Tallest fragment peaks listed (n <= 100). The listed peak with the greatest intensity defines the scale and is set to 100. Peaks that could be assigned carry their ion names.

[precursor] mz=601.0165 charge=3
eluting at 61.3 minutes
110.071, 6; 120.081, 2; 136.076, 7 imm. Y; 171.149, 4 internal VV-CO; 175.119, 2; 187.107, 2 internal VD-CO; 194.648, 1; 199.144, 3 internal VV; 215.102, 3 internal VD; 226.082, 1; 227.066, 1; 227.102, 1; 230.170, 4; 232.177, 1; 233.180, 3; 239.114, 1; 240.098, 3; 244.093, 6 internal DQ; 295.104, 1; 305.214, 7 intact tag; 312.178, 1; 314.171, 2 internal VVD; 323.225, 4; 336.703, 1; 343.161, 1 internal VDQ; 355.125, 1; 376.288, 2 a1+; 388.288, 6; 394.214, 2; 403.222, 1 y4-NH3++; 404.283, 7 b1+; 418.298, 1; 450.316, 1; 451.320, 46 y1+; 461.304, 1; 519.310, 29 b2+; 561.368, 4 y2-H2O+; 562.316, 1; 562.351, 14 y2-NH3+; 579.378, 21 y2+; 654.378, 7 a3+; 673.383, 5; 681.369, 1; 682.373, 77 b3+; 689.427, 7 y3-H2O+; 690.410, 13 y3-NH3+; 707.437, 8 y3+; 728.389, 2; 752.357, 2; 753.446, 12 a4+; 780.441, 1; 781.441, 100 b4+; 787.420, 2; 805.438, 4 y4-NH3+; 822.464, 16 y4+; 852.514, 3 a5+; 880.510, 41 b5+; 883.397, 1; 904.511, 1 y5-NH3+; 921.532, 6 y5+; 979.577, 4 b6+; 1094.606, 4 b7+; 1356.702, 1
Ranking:
#1 [TMTpro]-VDYVVVDQQK[TMTpro]: 99%
Mods: a TMTpro tag on the N-terminus and a TMTpro tag on K10
Formula: C69[13C]14H135N15[15N]4O24
Precursor error: -0.1 ppm
Bond coverage: 9 of 9
Neutral mass: 1800.028 Da
Residues whose order the peaks leave open: none

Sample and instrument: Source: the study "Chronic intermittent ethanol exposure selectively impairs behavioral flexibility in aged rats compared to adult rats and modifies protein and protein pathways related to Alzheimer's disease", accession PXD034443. The analysed material came from Rattus norvegicus. The sample: material: hippocampus; time: aged (70 weeks old at start); tmt mix: ethanol gavage and water gavage rats; fraction: 1. Digestion: trypsin. Acquisition instrument: Q Exactive HF.